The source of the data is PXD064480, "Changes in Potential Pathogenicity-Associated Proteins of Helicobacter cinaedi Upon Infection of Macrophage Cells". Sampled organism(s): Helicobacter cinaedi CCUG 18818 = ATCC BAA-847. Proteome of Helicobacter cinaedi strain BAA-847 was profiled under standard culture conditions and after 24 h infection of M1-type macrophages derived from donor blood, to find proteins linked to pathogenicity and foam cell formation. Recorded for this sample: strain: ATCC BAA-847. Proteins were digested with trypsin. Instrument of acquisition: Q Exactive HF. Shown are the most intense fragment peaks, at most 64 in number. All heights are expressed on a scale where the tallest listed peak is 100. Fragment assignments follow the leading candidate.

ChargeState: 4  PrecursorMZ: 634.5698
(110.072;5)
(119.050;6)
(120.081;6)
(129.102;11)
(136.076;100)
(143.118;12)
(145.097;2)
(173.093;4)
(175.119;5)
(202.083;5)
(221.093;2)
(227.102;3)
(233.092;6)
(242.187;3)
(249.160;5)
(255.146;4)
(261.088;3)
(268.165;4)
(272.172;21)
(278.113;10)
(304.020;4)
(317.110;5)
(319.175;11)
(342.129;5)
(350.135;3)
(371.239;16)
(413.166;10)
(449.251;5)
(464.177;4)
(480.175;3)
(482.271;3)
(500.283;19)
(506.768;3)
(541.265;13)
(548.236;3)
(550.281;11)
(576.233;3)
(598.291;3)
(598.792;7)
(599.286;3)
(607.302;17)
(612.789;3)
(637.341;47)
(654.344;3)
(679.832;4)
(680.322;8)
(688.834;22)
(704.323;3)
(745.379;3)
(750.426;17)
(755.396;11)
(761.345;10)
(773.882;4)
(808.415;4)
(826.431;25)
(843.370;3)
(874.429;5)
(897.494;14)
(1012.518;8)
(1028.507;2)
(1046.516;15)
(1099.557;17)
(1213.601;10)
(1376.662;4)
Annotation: immonium H 110.07, immonium F 120.08, immonium Y 136.08, a2+ 145.10, b2+ 173.09, y1+ 175.12, int(NS) 202.08, int(YG) 221.09, int(PE) 227.10, int(IK) 242.19, y2-NH3+ 255.15, b3-H2O+ 268.17, y2+ 272.17, int(YN) 278.11, int(NSD) 317.11, y5++ 319.18, int(PED) 342.13, int(DAY) 350.14, y3+ 371.24, int(PEDA) 413.17, y7++ 449.25, int(NSDF) 464.18, int(YNSD) 480.18, y4-H2O+ 482.27, y4+ 500.28, y8++ 506.77, y9++ 550.28, int(PEDAY) 576.23, y10-H2O++ 598.29, y10-NH3++ 598.79, y10++ 607.30, y5+ 637.34, y11-H2O++ 679.83, y11-NH3++ 680.32, y11++ 688.83, y12++ 745.38, y6+ 750.43, b7+ 755.40, y13++ 773.88, b8-H2O+ 808.42, b8+ 826.43, y7+ 897.49, y8+ 1012.52, b10-H2O+ 1028.51, b10+ 1046.52, y9+ 1099.56, y10+ 1213.60, y11+ 1376.66
Leading candidate: ATIKPEDAYGIYNSDFIHEVPR [99%]
Calculated mass: 2534.2442 Da
Mass error: +2.3 ppm
Backbone bonds with an ion: 16 of 21
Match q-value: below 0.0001
Protein match: Peptidyl-prolyl cis-trans isomerase (slyD, A0AAI8MMQ7)
Protein's organism: Helicobacter cinaedi